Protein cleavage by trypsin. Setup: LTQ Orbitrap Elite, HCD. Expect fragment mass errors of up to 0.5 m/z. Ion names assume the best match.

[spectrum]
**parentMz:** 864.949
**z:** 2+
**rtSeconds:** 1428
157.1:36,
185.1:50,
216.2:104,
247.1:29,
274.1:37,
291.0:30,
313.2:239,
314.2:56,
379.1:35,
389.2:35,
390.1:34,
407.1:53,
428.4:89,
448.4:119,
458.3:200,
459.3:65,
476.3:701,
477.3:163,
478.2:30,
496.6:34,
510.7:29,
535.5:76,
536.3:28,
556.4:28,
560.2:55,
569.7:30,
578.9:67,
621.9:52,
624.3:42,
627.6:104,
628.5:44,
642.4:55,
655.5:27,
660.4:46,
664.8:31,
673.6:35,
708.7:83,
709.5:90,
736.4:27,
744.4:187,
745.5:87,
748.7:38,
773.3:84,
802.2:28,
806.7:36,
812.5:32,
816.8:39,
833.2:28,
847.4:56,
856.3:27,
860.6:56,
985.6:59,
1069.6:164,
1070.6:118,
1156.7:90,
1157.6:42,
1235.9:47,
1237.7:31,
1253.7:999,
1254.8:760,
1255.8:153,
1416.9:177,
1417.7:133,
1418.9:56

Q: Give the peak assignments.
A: 428.4 y4, 744.4 y7 +TSQ, 1069.6 y10 +PLD, 1156.7 y11 +S, 1253.7 y12 +P, 627.6 y12^2+, 1416.9 y13 +Y, 773.3 y14^2+ +K, 185.1 b2 +PS, 313.2 b3 +K, 476.3 b4 +Y, 660.4 b6 +PS, 985.6 b9 +PLD, 458.3 b4-H2O, 642.4 b6-H2O, 448.4 a4, 477.3 b4 isotope, 745.5 y7 isotope, 1070.6 y10 isotope, 1157.6 y11 isotope, 1254.8 y12 isotope, 1417.7 y13 isotope

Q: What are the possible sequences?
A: PSKYPSPLDTSQPVGR (99%)

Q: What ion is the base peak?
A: The annotation at m/z 1253.7 is y12, which stands for the last 12 residues (PSPLDTSQPVGR), charge 1+.